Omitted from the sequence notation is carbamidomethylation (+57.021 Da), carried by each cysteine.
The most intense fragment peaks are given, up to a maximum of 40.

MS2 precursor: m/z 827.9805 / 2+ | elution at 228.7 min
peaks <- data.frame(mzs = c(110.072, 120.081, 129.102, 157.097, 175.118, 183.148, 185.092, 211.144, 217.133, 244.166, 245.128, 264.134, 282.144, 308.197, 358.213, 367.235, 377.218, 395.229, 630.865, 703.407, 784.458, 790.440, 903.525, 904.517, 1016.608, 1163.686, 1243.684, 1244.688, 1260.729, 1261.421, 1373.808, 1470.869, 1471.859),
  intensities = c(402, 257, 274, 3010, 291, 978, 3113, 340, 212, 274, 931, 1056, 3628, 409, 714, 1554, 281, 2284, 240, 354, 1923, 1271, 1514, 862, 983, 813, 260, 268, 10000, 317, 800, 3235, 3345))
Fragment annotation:
* 1260.729 = y11+
* 282.144 = b3+
* 1470.869 = y13+
* 185.092 = b2+
* 157.097 = a2+
* 395.229 = b4+
* 784.458 = y14++
* 367.235 = a4+
* 903.525 = y8+
* 790.440 = y7+
* 264.134 = b3-H2O+
* 1016.608 = y9+
* 183.148 = internal PL-CO
* 245.128 = y2-NH3+
* 1163.686 = y10+
* 1373.808 = y12+
* 358.213 = internal LPF
* 308.197 = internal PPL
* 703.407 = y6+
* 211.144 = internal PL
* 175.118 = y1+
* 377.218 = b4-H2O+
* 1244.688 = y11-NH3+ 13C
* 1243.684 = y11-NH3+
* 120.081 = immonium F
* 630.865 = y11++
Best match: SPPLPFLLSSLLQSR (secure, 99%)
Modifications: none | Elemental formula: C77H127N19O21 | Bond coverage: 10 of 14 | Precursor neutral mass: 1653.946 Da | Residues whose order the peaks leave open: S10-S14

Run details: Cleaved with trypsin. MS used: Q Exactive.